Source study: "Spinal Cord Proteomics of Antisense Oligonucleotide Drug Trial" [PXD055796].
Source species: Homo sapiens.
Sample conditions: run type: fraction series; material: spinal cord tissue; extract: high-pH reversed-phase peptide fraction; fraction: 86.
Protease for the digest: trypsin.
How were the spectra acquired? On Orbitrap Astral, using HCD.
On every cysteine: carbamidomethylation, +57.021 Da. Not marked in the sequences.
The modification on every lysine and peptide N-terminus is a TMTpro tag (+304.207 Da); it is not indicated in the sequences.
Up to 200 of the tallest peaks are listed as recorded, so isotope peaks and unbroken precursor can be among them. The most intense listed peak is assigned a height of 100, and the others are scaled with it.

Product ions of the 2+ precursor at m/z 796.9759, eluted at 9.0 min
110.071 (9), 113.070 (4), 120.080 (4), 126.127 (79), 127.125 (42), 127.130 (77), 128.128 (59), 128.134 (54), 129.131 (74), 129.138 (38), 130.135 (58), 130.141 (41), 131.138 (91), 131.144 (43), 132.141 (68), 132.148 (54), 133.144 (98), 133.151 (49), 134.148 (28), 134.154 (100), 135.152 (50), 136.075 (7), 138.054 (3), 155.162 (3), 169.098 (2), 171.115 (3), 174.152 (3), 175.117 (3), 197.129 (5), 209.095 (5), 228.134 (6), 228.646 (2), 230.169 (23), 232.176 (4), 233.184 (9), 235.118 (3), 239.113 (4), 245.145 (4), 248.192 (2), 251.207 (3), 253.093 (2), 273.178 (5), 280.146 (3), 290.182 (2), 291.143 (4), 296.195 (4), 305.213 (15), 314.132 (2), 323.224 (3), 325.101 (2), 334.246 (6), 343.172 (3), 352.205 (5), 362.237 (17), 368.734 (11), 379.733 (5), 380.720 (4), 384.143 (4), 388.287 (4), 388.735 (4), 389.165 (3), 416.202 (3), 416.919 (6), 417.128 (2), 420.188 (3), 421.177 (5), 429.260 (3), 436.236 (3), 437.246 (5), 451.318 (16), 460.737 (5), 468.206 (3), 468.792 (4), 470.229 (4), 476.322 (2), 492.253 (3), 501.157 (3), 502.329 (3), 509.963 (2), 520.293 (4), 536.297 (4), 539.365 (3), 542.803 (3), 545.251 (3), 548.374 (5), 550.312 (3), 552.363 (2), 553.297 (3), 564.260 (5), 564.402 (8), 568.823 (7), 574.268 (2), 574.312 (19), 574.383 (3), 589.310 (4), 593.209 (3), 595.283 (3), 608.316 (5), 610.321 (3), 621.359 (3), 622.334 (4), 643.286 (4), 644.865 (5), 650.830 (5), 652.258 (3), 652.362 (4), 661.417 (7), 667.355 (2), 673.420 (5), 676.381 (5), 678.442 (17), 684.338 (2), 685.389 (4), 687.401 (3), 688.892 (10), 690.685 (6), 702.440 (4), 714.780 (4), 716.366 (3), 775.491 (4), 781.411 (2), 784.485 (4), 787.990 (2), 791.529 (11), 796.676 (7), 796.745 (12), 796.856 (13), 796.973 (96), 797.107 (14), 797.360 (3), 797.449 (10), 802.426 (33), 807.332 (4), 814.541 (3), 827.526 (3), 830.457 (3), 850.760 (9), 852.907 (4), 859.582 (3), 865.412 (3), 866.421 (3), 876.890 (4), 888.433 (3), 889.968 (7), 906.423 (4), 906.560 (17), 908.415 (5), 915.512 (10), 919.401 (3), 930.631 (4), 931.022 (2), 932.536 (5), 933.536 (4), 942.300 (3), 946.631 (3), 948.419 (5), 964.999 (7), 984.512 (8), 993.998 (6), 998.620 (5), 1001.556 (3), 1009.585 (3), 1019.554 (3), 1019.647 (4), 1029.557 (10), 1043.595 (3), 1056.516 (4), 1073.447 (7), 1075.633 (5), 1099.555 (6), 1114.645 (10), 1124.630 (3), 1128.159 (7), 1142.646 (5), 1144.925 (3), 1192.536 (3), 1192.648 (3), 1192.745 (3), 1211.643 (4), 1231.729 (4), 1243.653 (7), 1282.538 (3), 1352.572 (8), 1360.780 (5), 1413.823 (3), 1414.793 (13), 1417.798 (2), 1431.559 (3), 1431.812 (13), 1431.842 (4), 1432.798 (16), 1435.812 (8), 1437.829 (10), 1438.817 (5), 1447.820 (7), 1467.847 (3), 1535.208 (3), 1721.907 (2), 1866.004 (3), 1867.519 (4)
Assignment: GPDLDLNLK
Probability correct: 99%
PTMs: only the fixed ones; Theoretical neutral mass: 1591.9431 Da; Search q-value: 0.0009; Source protein: Neuroblast differentiation-associated protein AHNAK (AHNAK, Q09666); Protein's organism: Homo sapiens; Neutral mass: 1591.937 Da; Residues the ladder does not order: P2-D3
Fragment ions: reporter ion = 126.13, reporter ion = 127.13, reporter ion = 127.13, reporter ion = 128.13, reporter ion = 128.13, reporter ion = 129.13, reporter ion = 129.14, reporter ion = 130.14, reporter ion = 130.14, reporter ion = 131.14, reporter ion = 131.14, reporter ion = 132.14, reporter ion = 132.15, reporter ion = 133.14, reporter ion = 133.15, reporter ion = 134.15, reporter ion = 134.15, reporter ion = 135.15, tag ion = 305.21, a1 = 334.25, b1 = 362.24, y1 = 451.32, y2 = 564.40, b3 = 574.31, y3-NH3 = 661.42, y3 = 678.44, b4 = 687.40, precursor-H2O^2 = 787.99, y4 = 791.53, b5 = 802.43, y5 = 906.56, b6 = 915.51, a7 = 1001.56, y6 = 1019.65, b7 = 1029.56, a8 = 1114.65, b8-H2O = 1124.63, b8 = 1142.65, y8 = 1231.73